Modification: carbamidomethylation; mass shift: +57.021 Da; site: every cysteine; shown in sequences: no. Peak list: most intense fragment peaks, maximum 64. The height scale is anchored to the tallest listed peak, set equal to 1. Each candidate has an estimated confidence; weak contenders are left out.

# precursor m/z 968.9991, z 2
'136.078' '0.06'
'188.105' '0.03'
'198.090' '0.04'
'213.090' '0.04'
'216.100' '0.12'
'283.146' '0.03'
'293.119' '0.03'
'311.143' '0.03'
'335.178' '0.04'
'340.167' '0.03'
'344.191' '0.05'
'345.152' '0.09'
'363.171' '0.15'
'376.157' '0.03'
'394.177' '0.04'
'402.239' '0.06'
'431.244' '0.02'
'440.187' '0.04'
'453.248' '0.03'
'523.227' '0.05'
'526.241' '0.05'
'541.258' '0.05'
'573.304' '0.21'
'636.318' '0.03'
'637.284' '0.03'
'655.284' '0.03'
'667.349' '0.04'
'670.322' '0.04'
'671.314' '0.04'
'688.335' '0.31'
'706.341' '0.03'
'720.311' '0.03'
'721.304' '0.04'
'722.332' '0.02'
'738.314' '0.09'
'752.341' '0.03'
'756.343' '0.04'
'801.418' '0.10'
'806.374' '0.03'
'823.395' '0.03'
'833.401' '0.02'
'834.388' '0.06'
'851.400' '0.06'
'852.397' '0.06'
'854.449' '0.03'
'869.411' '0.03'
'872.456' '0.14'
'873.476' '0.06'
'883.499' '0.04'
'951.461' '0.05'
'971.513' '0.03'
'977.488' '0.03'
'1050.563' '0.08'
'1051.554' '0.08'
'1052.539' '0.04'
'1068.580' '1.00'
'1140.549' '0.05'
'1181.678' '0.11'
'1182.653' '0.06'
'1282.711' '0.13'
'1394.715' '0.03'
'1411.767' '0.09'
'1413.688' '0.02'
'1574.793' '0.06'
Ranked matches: {"NTFYETLPVAIN[+0.9840]GNGPTK": "high"}
Modified residues: deamidation on N12 | Elemental formula: C87H133N21O29 | Theoretical neutral mass: 1935.9578 Da | Intensity explained: 67% | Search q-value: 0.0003 | Protein: Procollagen-lysine,2-oxoglutarate 5-dioxygenase 2 (PLOD2, O00469) | Protein positions: 242-259 | Observed mass: 1935.984 Da
Interpreted peaks: 136.08 [Imm-Y], 188.11 [a2], 198.09 [b2-18], 216.10 [b2], 283.15 [int. FY-28], 311.14 [int. FY], 335.18 [a3], 363.17 [b3], 402.24 [y4], 440.19 [int. FYE], 526.24 [b4], 573.30 [y6], 655.28 [b5], 670.32 [y7-18], 688.34 [y7], 738.31 [b6-18], 801.42 [y8], 851.40 [b7-18], 852.40 [b7-18+i], 854.45 [y9-18], 869.41 [b7], 872.46 [y9], 1050.56 [y11-18], 1051.55 [y11-17], 1068.58 [y11], 1282.71 [y13], 1411.77 [y14]

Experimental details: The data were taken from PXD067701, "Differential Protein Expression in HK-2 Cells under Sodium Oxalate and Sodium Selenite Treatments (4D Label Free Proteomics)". Sample origin: Homo sapiens. Conditions of this sample: strain: HK-2; material: cells; treatment: sodium oxalate. Digestion protease: trypsin. Data were collected with HCD fragmentation on Q Exactive.